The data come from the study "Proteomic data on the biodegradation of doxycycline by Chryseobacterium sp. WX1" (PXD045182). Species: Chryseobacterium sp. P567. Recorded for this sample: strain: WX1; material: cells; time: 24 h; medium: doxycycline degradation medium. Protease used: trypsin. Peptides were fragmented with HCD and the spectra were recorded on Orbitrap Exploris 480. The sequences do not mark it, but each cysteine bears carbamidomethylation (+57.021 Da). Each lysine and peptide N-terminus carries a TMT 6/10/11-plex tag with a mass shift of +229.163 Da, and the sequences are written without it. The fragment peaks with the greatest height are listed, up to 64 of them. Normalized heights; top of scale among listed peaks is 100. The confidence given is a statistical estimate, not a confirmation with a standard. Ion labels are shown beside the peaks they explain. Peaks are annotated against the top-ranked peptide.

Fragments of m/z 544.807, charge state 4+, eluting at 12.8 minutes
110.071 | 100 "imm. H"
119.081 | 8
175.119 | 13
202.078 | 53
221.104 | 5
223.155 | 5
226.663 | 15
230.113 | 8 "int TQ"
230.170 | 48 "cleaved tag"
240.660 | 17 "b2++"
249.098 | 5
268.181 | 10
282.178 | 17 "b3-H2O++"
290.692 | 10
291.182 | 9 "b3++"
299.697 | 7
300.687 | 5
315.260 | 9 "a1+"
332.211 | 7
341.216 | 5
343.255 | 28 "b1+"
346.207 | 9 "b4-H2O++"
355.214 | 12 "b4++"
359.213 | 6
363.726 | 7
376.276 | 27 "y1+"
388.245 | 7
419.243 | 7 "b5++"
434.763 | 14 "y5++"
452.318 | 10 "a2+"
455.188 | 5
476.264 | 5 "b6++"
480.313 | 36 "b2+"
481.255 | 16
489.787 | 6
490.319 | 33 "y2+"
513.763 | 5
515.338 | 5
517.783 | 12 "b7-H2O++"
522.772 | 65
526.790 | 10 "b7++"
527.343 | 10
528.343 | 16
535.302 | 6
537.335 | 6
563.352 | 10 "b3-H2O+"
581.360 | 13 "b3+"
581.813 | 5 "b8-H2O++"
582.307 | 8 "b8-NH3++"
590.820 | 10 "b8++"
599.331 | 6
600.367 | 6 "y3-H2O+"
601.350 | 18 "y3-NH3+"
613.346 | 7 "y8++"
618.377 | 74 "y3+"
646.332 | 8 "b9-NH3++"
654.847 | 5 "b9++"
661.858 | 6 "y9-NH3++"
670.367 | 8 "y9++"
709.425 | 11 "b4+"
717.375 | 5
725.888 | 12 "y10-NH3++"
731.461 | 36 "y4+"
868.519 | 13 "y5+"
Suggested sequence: IHTQQNTQQHIQNK [99%]
Mods: only the fixed ones
Elemental formula: C87[13C]8H156N28[15N]2O28
Calculated monoisotopic mass: 2175.1914 Da
Intensity explained: 68%
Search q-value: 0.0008
Precursor neutral mass: 2175.199 Da